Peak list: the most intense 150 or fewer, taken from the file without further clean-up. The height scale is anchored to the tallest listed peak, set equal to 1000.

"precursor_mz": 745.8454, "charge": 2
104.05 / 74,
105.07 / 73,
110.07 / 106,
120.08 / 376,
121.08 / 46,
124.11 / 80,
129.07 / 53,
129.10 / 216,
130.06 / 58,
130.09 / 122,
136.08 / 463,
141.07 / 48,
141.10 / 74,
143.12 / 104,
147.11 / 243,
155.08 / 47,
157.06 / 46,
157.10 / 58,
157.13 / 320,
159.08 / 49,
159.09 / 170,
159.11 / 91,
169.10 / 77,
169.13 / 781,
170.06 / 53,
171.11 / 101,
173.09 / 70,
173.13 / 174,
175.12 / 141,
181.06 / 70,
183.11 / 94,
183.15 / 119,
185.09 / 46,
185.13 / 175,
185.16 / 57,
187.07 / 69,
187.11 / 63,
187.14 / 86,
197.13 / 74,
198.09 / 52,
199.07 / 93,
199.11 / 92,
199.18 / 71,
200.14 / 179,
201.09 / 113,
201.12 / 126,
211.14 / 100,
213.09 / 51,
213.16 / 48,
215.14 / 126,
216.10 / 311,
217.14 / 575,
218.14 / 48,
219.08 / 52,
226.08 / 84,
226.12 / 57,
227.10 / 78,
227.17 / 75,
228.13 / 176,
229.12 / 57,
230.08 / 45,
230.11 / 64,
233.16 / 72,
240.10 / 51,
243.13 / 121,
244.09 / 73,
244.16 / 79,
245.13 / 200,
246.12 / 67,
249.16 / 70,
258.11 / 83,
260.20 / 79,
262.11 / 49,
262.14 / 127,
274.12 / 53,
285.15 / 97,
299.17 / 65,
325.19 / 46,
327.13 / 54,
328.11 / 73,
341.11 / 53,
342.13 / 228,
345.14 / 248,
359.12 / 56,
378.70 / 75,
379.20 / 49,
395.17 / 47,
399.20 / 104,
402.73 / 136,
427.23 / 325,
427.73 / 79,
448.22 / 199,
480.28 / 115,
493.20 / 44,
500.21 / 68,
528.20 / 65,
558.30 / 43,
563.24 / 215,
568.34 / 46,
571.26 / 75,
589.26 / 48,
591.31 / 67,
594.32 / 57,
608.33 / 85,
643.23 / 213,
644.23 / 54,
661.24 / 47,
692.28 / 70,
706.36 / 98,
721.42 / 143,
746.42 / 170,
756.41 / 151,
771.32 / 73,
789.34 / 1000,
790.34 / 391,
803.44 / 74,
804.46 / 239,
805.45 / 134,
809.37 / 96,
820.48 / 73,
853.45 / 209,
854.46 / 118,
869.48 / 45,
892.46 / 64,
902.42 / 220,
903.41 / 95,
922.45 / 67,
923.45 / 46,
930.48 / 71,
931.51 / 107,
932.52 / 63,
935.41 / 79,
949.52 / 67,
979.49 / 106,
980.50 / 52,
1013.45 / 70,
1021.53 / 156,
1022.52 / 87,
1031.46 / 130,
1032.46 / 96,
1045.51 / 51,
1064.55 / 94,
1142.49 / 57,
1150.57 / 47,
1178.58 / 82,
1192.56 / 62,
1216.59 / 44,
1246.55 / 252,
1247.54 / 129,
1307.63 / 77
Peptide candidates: {"LMSQELPEDWDK": 0.99}
Elemental formula: C65H99N15O23S
Theoretical neutral mass: 1489.6759 Da
Cleavages seen: 9 of 11
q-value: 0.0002
Source protein: Protein disulfide-isomerase (P4HB, P07237)
Location: 355-366
Measured neutral mass: 1489.676 Da
Specificity: one end was not made by the enzyme
Peak assignments: 104.05 (Imm-M); 129.10 (y1-H2O); 130.09 (y1-NH3); 147.11 (y1); 159.09 (Imm-W); 217.14 (a2); 218.14 (a2 iso1); 245.13 (b2); 262.14 (y2); 327.13 (internal SQE-H2O); 342.13 (internal PED); 345.14 (internal SQE); 395.17 (y6^2); 448.22 (y3); 528.20 (internal PEDW); 563.24 (y4); 589.26 (b5); 643.23 (internal PEDWD); 692.28 (y5); 771.32 (y6-H2O); 789.34 (y6); 790.34 (y6 iso1); 902.42 (y7); 1013.45 (y8-H2O); 1031.46 (y8); 1032.46 (y8 iso1); 1142.49 (y9-NH3); 1246.55 (y10)

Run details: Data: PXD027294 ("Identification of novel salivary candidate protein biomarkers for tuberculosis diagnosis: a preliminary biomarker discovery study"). Sample from Homo sapiens. The protease used was trypsin. The instrument was Q Exactive, and the fragmentation method was HCD.